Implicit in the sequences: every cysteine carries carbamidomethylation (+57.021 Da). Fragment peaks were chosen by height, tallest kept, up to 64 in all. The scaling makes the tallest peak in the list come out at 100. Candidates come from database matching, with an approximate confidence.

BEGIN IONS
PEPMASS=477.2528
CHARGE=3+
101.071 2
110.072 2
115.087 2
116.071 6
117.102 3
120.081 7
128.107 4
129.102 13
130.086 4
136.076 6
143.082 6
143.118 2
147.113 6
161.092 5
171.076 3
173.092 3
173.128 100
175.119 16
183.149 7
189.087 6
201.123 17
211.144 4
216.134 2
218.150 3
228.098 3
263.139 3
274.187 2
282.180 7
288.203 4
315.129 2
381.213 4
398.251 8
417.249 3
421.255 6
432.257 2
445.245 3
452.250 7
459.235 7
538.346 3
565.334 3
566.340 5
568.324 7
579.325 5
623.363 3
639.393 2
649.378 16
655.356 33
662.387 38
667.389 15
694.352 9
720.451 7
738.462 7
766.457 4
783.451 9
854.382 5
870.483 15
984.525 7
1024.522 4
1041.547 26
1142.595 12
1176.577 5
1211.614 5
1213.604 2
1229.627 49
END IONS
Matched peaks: y1 (175.119) | y2 (274.187) | y3 (421.255) | y4 (568.324) | y5 (655.356) | y6 (783.451) | y7 (870.483) | y8 (984.525) | y9 (1041.547) | y10 (1142.595) | y11 (1229.627) | b2 (201.123) | y9-NH3 (1024.522) | y11-H2O (1211.614) | a2 (173.128) | int ST-CO (161.092) | int ST-H2O (171.076) | int ST (189.087) | int SK (216.134) | F immonium (120.081)
Putative peptide: SLSTGNSKSFFVR 99%
Mods: none
Precursor error: +0.3 ppm
Explained intensity: 56%
Bonds covered: 11 of 12
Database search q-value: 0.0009
Source protein: Large ribosomal subunit protein bL32c (rpl32, Q3C1N8)
Order taken from the database: S1-L2

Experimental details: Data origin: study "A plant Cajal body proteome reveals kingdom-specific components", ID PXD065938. Organism: Nicotiana benthamiana. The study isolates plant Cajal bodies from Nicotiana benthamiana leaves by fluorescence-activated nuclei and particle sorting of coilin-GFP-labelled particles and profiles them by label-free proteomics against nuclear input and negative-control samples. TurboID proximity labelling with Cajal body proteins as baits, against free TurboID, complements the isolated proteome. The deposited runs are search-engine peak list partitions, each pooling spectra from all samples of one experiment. Protease: trypsin. Processing: isotope clusters collapsed and converted to charge 1; other peaks left as measured.